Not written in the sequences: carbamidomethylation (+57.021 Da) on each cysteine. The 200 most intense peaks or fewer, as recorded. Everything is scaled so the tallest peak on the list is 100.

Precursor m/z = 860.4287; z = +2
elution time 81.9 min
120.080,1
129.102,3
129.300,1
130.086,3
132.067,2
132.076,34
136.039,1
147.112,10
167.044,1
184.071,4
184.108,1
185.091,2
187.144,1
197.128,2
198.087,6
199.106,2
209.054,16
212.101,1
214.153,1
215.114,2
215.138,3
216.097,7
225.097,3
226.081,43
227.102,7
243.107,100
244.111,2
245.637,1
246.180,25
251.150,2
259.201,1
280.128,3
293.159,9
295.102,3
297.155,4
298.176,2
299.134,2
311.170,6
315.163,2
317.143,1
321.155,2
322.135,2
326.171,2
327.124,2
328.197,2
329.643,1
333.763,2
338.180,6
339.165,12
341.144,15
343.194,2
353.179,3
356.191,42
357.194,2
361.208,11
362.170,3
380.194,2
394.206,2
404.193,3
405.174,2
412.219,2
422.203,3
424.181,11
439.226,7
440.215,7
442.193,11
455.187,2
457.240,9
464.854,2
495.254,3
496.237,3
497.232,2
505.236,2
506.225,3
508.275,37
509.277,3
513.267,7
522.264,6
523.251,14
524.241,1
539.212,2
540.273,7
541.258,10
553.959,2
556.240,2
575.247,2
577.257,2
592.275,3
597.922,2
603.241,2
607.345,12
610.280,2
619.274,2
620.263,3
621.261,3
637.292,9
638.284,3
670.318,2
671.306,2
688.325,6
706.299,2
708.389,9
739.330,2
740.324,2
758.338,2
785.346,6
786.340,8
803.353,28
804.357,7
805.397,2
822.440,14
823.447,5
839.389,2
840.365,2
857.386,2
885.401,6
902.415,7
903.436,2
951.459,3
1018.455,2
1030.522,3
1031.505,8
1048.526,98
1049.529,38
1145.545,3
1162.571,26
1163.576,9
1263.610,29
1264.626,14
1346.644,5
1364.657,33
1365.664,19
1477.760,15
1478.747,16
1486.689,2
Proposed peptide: NQLTTNPENTVFDVK
Est. probability: 99%
Elemental formula: C74H118N20O27; Calculated monoisotopic mass: 1718.8475 Da; Mass error: -2.7 ppm; Share of listed intensity explained: 70%; Cleavages seen: 13 of 14; Neutral mass: 1718.843 Da; Order taken from the database: N1-Q2
Peak labels:
- immonium F, 120.080
- y1-H2O, 129.102
- y1-NH3, 130.086
- y1, 147.112
- int. NP-CO, 184.108
- int. LT-CO, 187.144
- int. LT-H2O, 197.128
- int. TN-H2O, 198.087
- int. PE-CO, 199.106
- int. NP, 212.101
- a2, 215.114
- int. LT, 215.138
- int. TN, 216.097
- b2-H2O, 225.097
- b2-NH3, 226.081
- int. PE, 227.102
- b2, 243.107
- b2 M+1, 244.111
- y2, 246.180
- int. NTV-H2O, 297.155
- int. TTN-H2O, 299.134
- int. NTV, 315.163
- int. TTN, 317.143
- a3, 328.197
- b3-H2O, 338.180
- b3-NH3, 339.165
- int. NPE, 341.144
- y3-H2O, 343.194
- b3, 356.191
- b3 M+1, 357.194
- y3, 361.208
- int. VFD, 362.170
- b4-H2O, 439.226
- b4-NH3, 440.215
- int. TNPE, 442.193
- int. NPEN, 455.187
- b4, 457.240
- y4, 508.275
- y4 M+1, 509.277
- b5-H2O, 540.273
- b5-NH3, 541.258
- y5, 607.345
- int. PENTVF, 688.325
- y6, 708.389
- y7-NH3, 805.397
- y7, 822.440
- y7 M+1, 823.447
- y8, 951.459
- y9-H2O, 1030.522
- y9-NH3, 1031.505
- y9, 1048.526
- y9 M+1, 1049.529
- y10-NH3, 1145.545
- y10, 1162.571
- y10 M+1, 1163.576
- y11, 1263.610
- y12-H2O, 1346.644
- y12, 1364.657
- y12 M+1, 1365.664
- y13, 1477.760

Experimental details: organism=Mytilus edulis. Digestion enzyme: trypsin. The experiment used Q Exactive as its mass spectrometer.